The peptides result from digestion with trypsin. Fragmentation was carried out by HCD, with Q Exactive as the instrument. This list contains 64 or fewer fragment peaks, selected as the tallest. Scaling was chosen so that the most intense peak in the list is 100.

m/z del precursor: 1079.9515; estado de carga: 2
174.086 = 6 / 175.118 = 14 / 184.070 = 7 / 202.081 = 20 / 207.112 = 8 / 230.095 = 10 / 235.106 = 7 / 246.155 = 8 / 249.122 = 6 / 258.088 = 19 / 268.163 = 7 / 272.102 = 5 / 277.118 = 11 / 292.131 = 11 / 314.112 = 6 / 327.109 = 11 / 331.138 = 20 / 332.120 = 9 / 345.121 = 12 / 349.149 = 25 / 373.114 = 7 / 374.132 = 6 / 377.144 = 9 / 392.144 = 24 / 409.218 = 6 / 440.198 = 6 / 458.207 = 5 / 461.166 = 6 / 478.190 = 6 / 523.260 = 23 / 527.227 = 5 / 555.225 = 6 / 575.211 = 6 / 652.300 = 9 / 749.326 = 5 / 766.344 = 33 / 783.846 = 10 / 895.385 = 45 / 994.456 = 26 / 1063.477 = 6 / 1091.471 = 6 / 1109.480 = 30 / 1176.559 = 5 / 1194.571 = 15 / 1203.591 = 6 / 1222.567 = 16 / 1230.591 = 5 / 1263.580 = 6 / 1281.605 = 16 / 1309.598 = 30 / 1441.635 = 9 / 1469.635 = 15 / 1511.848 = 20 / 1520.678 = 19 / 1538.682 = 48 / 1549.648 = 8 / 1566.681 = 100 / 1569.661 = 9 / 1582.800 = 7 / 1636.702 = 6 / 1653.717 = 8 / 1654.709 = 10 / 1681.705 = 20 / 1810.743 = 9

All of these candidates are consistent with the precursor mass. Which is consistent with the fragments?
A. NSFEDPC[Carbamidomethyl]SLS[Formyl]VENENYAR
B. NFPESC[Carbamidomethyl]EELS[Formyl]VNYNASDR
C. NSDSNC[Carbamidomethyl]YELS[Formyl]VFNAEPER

The peptide is NSFEDPC[Carbamidomethyl]SLS[Formyl]VENENYAR (A). Totals of matched b and y ions: 19 for A, 2 for B and 2 for C.

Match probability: 90%
Peaks accounted for:
* 175.118 = y1
* 246.155 = y2
* 409.218 = y3
* 523.260 = y4
* 652.300 = y5
* 766.344 = y6
* 895.385 = y7
* 994.456 = y8
* 1109.480 = y9
* 1222.567 = y10
* 1309.598 = y11
* 1469.635 = y12
* 1566.681 = y13
* 783.846 = y13 2+
* 1681.705 = y14
* 1810.743 = y15
* 202.081 = b2
* 349.149 = b3
* 478.190 = b4
* 1091.471 = y9-H2O
* 1549.648 = y13-NH3
* 184.070 = b2-H2O
* 331.138 = b3-H2O
* 332.120 = b3-NH3
* 461.166 = b4-NH3
* 575.211 = b5-H2O
* 174.086 = a2
* 207.112 = internal-SF-CO
* 230.095 = internal-PC[Carbamidomethyl]-CO
* 235.106 = internal-SF
* 249.122 = internal-FE-CO
* 258.088 = internal-PC[Carbamidomethyl]
* 277.118 = internal-FE
* 327.109 = internal-PC[Carbamidomethyl]S-H2O
* 345.121 = internal-PC[Carbamidomethyl]S
* 373.114 = internal-DPC[Carbamidomethyl]
* 374.132 = internal-FED-H2O
* 392.144 = internal-FED
* 458.207 = internal-PC[Carbamidomethyl]SL